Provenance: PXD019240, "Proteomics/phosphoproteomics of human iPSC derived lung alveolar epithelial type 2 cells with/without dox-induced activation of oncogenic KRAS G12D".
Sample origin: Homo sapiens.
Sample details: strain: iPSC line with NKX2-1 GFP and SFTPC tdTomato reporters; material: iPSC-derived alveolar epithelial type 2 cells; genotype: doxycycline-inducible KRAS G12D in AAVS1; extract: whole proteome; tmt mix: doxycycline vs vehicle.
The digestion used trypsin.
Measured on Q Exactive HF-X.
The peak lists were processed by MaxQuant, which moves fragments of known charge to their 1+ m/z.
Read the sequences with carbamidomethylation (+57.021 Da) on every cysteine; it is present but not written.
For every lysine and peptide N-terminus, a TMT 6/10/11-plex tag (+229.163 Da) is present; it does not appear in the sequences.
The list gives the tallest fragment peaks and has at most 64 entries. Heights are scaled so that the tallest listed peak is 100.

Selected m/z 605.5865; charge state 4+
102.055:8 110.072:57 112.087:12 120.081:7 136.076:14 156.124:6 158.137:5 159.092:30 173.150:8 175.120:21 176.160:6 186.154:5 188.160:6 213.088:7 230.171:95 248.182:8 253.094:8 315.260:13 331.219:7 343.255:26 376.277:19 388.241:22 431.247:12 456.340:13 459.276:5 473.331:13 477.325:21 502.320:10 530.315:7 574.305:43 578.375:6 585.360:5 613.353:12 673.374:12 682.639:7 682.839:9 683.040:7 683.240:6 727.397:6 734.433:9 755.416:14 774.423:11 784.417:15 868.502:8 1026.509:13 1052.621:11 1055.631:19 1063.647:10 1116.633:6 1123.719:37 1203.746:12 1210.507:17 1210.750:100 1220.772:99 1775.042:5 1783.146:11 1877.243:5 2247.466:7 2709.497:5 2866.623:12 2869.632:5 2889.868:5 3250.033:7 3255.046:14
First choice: TGPQNGWNDPPALNRVPK
Assignment confidence: 0.99
Formula: C102[13C]8H173N29[15N]2O30; Monoisotopic mass: 2418.3174 Da; Cleavages seen: 9 of 17; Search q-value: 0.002; Order not shown by the fragments: P3-Q4, W7-D9, P11-V16
Explained peaks: 1220.772: y9 | 230.171: whole tag | 1123.719: y8 | 159.092: imm W | 388.241: b2 | 376.277: y1 | 784.417: b6 | 473.331: y2 | 613.353: b4 | 112.087: imm R-NH3 | 1203.746: y9-NH3 | 331.219: b1 | 727.397: b5 | 585.360: a4